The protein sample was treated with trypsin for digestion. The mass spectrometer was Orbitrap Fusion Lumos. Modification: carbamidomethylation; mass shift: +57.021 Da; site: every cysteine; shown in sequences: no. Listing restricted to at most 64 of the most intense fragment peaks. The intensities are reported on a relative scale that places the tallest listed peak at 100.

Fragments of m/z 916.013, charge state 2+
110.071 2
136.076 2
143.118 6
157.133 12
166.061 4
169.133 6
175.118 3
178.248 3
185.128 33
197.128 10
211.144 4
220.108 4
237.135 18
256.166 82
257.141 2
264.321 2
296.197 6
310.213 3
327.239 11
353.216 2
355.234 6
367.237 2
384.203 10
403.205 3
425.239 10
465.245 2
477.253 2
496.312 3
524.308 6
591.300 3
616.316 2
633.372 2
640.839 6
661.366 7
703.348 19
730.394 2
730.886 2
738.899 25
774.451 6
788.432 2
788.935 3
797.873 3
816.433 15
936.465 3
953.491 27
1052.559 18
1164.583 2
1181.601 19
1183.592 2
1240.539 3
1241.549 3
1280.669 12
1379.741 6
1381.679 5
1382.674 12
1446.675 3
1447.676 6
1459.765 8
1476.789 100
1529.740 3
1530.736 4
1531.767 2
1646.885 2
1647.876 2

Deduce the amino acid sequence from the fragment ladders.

Neutral precursor mass: 1830.011 Da, from m/z 916.013 at charge 2+.

Take water plus a proton (19.018) as the start and read the y series from the C-terminus:
y1 175.118: +156.100 = R
y3 403.205: +228.087 = a gap (could be M + P, or N + N, in either order)
y5 616.316: +213.111 = a gap (could be G + R, or N + V, in either order)
y6 703.348: +87.032 = S
y7 816.433: +113.085 = L/I
y8 953.491: +137.058 = H
y9 1052.559: +99.068 = V
y10 1181.601: +129.042 = E
y11 1280.669: +99.068 = V
y12 1379.741: +99.072 = V
y13 1476.789: +97.048 = P
y15 1646.885: +170.096 = a gap (could be A + V, or G + L/I, in either order)
How far from the last y ion to MH+? 184.13 = a gap (could be A + L/I, in either order)

Start at 1.007 (a proton) and follow the b series from the N-terminus:
b2 185.128: +184.121 = a gap (could be A + L/I, in either order)
b3 256.166: +71.038 = A
b4 355.234: +99.068 = V

So far the sequence reads [gap 184.121]AVPVVEVHLS[gap 213.111][gap 228.087]R, with masses in place of the unread parts. L = Leu or Ile.

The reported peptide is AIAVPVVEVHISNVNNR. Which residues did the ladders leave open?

184.121 = AI (calculated 184.121)
213.111 = NV (calculated 213.111)
228.087 = NN (calculated 228.086)
Whole peptide: calculated 1830.011 Da, measured 1830.011.

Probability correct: 99%
Fragment matches:
  175.118 y1
  403.205 y3
  616.316 y5
  703.348 y6
  816.433 y7
  953.491 y8
  477.253 y8^2+
  1052.559 y9
  1181.601 y10
  591.300 y10^2+
  1280.669 y11
  640.839 y11^2+
  1379.741 y12
  1476.789 y13
  738.899 y13^2+
  788.432 y14^2+
  1646.885 y15
  185.128 b2
  256.166 b3
  355.234 b4
  936.465 y8-NH3
  1164.583 y10-NH3
  1459.765 y13-NH3
  157.133 a2
  327.239 a4
  169.133 VP-CO internal
  197.128 VP internal
  237.135 VH internal
  296.197 VPV internal
  425.239 PVVE internal
  465.245 VEVH internal
  524.308 PVVEV internal
  661.366 PVVEVH internal
  110.071 immonium H
  788.935 y14^2+ M+1
  1647.876 y15 M+1